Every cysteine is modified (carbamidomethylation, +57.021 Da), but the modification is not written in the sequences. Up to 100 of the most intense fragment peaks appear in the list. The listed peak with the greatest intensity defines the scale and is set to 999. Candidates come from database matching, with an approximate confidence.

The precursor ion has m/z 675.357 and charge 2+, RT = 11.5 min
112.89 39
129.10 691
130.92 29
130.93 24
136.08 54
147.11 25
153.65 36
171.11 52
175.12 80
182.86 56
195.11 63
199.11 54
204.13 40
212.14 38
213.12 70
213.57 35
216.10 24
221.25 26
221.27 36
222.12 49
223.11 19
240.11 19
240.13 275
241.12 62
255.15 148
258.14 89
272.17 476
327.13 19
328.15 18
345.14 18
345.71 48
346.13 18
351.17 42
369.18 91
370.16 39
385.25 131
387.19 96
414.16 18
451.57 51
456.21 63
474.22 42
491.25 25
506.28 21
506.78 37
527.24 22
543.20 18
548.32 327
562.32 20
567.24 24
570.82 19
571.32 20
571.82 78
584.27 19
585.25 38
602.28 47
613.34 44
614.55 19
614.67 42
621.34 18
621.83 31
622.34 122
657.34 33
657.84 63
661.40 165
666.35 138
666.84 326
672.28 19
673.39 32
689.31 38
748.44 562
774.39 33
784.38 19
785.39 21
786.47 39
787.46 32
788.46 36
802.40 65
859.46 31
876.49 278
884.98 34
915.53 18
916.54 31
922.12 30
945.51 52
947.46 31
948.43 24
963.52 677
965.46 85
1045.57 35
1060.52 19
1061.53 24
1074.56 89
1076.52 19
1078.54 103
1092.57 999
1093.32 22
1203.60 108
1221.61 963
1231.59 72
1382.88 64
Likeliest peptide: KEESQSIYIPR (near certain)
Modified residues: none
Calculated monoisotopic mass: 1348.6987 Da
Cleavages seen: 10 of 10
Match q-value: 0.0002
Source protein: V-type proton ATPase catalytic subunit A (VMA1, P17255)
Position in protein: 117-127
Protein's organism: Saccharomyces cerevisiae
Peptide ends: one end was not made by the enzyme
Residues whose order the peaks leave open: none
Assignments: y9 (1092.57); y10 (1221.61); y8 (963.52); y6 (748.44); y2 (272.17); y4 (548.32); precursor-NH3^2 (666.84); y7 (876.49); b2-H2O (240.13); y5 (661.40); y2-NH3 (255.15); precursor-H2O^2 (666.35); y3 (385.25); y10-H2O (1203.60); b9 (1078.54); b3 (387.19); b3-H2O (369.18); y9-H2O (1074.56); b2 (258.14); b8 (965.46); y1 (175.12); b7 (802.40); b4-H2O (456.21); b2-NH3 (241.12); immonium Y (136.08); y8-H2O (945.51); b5 (602.28); b4 (474.22); b3-NH3 (370.16); b6 (689.31); b5-NH3 (585.25); a7 (774.39); y7-NH3 (859.46); int(SQ) (216.10); b8-NH3 (948.43); b9-H2O 13C (1061.53); b6-NH3 (672.28); b7-H2O (784.38); b9-H2O (1060.52); int(ESQ-H2O) (327.13); b5-H2O (584.27); int(ESQ) (345.14); int(EES) (346.13)

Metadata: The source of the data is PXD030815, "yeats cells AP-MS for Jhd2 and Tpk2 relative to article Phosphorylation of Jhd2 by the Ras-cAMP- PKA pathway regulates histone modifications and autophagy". Biological source: Saccharomyces cerevisiae. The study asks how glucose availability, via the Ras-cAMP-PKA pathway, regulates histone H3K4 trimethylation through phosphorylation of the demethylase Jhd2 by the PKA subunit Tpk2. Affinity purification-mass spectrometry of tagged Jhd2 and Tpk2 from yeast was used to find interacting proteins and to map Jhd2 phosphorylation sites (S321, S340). Recorded for this sample: material: affinity-purified protein complexes from cell lysate; medium: YPD rich medium; time: grown to OD600 1.0; extract: anti-FLAG or IgG bead affinity purification, on-bead trypsin digest. Peptides were produced with trypsin as the protease. Which instrument and fragmentation? Q Exactive HF and HCD.